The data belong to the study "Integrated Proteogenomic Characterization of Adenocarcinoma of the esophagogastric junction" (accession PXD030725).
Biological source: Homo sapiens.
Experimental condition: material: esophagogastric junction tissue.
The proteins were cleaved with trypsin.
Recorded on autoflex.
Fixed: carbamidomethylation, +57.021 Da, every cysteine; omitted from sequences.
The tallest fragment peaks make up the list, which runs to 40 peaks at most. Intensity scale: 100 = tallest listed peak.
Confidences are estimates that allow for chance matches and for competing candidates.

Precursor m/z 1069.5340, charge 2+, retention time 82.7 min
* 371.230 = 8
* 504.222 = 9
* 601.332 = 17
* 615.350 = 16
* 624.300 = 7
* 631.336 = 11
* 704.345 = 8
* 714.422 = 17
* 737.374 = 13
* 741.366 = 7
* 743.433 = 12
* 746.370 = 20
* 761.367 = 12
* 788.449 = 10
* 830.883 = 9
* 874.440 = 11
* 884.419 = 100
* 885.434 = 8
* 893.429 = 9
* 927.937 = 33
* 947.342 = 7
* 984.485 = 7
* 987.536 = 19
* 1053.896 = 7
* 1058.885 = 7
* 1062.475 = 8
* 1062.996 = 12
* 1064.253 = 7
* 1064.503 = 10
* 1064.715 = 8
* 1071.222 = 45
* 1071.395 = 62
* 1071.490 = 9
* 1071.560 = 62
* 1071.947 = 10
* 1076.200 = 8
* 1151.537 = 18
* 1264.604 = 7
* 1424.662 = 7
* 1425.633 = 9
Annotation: y5+ at 631.336, y6+ +D at 746.370, y7+ +F at 893.429, y9+ +GN at 1064.503, y10+ +S at 1151.537, y11+ +L at 1264.604, y12+ +C at 1424.662, y15++ +PFV at 884.419, y16++ +S at 927.937, y17++ +I at 984.485, b4+ at 371.230, b6+ +PF at 615.350, b7+ +V at 714.422, b8+ +C at 874.440, b9+ +L at 987.536, y11-NH3++ at 624.300, internal PFVCLS at 704.345
Best hit: VAISPFVCLSGNFDDDLLR, high, 99%
PTMs: only the fixed ones; Calculated monoisotopic mass: 2137.0514 Da; Mass error: +1.0 ppm; Intensity explained: 46%; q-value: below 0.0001; Organism: Homo sapiens; Neutral mass: 2137.053 Da